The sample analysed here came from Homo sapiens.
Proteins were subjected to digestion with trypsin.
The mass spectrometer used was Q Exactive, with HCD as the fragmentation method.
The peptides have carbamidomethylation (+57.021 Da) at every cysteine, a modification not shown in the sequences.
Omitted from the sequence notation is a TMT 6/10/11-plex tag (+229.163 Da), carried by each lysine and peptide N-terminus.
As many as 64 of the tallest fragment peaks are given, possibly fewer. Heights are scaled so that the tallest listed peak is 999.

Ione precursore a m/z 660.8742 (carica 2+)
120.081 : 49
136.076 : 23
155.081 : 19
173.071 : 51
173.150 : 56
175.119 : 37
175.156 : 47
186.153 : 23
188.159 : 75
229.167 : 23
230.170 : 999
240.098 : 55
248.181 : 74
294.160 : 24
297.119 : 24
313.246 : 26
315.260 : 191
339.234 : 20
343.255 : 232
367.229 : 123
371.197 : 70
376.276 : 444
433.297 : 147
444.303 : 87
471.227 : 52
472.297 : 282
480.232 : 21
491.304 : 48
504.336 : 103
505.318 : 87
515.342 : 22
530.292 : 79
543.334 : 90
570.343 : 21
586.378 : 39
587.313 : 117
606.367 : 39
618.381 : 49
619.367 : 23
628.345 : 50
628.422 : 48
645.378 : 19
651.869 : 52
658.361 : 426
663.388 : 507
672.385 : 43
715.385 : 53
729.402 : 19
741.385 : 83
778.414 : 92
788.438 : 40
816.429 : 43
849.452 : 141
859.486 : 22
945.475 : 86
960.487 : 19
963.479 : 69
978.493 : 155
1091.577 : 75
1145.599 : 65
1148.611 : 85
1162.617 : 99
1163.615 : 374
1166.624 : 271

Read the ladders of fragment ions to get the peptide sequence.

For the precursor at m/z 660.8742 in charge state 2+, the neutral mass is 1319.734 Da.

Starting from water plus a proton (19.018), the y series reads from the C-terminus:
y1 376.276: +357.258 = K(+229.16)
y2 505.318: +129.042 = E
y3 606.367: +101.049 = T
y4 663.388: +57.021 = G
y5 778.414: +115.026 = D
y6 849.452: +71.038 = A
y7 978.493: +129.041 = E
Mass difference, last y ion to MH+: 342.25 = L/I with the terminal +229.16

b series, reading in from the N-terminus, initial value a proton (1.007):
b1 343.255: +342.248 = L/I with the terminal +229.16
b2 472.297: +129.042 = E
b3 543.334: +71.037 = A
b4 658.361: +115.027 = D
b5 715.385: +57.024 = G
b6 816.429: +101.044 = T
b7 945.475: +129.046 = E
MH+ - H2O - last b ion: 357.26 = K(+229.16)

We match the spectrum to LEADGTEK, calculated mass 1319.734 Da. These steps cannot tell L from I.

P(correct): 99%
Matched peaks: 230.170 [intact tag]; 315.260 [a1+]; 343.255 [b1+]; 376.276 [y1+]; 444.303 [a2+]; 472.297 [b2+]; 505.318 [y2+]; 515.342 [a3+]; 543.334 [b3+]; 606.367 [y3+]; 645.378 [y4-H2O+]; 651.869 [prec-H2O++]; 658.361 [b4+]; 663.388 [y4+]; 715.385 [b5+]; 778.414 [y5+]; 788.438 [a6+]; 816.429 [b6+]; 849.452 [y6+]; 945.475 [b7+]; 960.487 [y7-H2O+]; 978.493 [y7+]